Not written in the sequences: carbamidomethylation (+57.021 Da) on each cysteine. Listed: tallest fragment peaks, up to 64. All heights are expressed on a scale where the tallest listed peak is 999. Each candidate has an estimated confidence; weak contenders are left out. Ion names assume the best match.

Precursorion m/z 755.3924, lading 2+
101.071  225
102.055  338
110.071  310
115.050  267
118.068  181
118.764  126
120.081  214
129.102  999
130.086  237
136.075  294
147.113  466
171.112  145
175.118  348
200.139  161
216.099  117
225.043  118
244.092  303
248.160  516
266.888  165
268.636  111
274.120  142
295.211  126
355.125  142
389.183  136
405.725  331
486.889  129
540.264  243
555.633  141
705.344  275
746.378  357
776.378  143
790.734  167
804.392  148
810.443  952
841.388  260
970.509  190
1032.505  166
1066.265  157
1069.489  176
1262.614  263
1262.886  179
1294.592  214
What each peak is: y1 +K = 147.11, y2 +T = 248.16, y4 +YE = 540.26, y7 +VSD = 841.39, y9 +EV = 1069.49, b2 +KA = 200.14, b9 = 970.51, b11 +YE = 1262.61, y1-18 = 129.10, y1-17 = 130.09, b3-18 = 295.21, p-18(2+) = 746.38, imm Q = 101.07, imm E = 102.06, imm Y = 136.08
Sequences that fit:
  KALQEVVSDYETK | 0.99
Formula: C66H108N16O24; Monoisotopic mass: 1508.7722 Da; Precursor mass error: -1.3 ppm; Neutral mass: 1508.770 Da; Residues the ladder does not order: K1-A2, L3-Q4, E5-V6, V7-D9, Y10-E11

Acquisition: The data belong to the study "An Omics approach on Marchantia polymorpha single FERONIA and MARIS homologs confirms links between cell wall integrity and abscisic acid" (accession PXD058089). Sample species: Marchantia polymorpha. Experimental condition: run type: fraction series; material: thallus with rhizoids; pooled conditions: Tak-1, Tak-2, Mpfer-1, Mpmri-1; extract: strong cation exchange fractionation; fraction: SCX fraction 8. The enzyme used for digestion was trypsin. Spectra were acquired by HCD fragmentation; the instrument was Q Exactive Plus.